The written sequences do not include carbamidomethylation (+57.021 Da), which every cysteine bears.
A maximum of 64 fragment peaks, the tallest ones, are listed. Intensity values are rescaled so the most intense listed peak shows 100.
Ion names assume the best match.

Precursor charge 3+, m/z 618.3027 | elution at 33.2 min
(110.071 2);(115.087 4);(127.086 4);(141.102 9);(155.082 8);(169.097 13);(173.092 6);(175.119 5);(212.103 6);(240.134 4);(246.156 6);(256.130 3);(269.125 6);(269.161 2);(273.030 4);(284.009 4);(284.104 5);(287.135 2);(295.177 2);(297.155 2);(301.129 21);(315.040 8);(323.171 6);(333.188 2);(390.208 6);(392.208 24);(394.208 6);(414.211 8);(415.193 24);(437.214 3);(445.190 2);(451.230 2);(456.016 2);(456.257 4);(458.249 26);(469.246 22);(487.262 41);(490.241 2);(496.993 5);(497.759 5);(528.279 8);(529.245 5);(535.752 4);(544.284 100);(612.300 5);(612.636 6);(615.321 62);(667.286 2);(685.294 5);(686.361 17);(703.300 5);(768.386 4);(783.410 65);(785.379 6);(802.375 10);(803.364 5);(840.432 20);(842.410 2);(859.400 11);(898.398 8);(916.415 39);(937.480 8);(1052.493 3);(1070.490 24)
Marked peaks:
175.12	y1 +R
333.19	y3 +GT
390.21	y4 +G
487.26	y5 +P
544.28	y6 +G
615.32	y7 +A
686.36	y8 +A
783.41	y9 +P
392.21	y9++
840.43	y10 +G
937.48	y11 +P
469.25	y11++
497.76	y12++ +G
301.13	b2 +YH
414.21	b3 +L
529.25	b4 +D
703.30	b6 +SS
802.38	b7 +V
859.40	b8 +G
916.42	b9 +G
1070.49	b11 +PG
535.75	b11++
768.39	y18-NH3++
685.29	b6-H2O
898.40	b9-H2O
612.30	precursor-H2O+++
127.09	int(GP-CO)
141.10	int(PA-CO)
155.08	int(GP)
169.10	int(PA)
212.10	int(GGP)
240.13	int(PAA)
269.13	int(GGPG)
297.16	int(GPAA)
323.17	int(PGPA)
394.21	int(PGPAA)
451.23	int(PGPAAG)
110.07	imm. H
612.64	precursor-H2O+++ iso1
Peptide call: YHLDSSVGGPGPAAGPGGTR
Confidence in the match: 99%
Modifications: none
Theoretical neutral mass: 1851.8864 Da
Backbone bonds with an ion: 16 of 19
Species: Homo sapiens
Measured neutral mass: 1851.886 Da
Stretches of unproven order: Y1-H2, G18-T19

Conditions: Sample: Homo sapiens. Protease: trypsin. Fragmentation was done with HCD.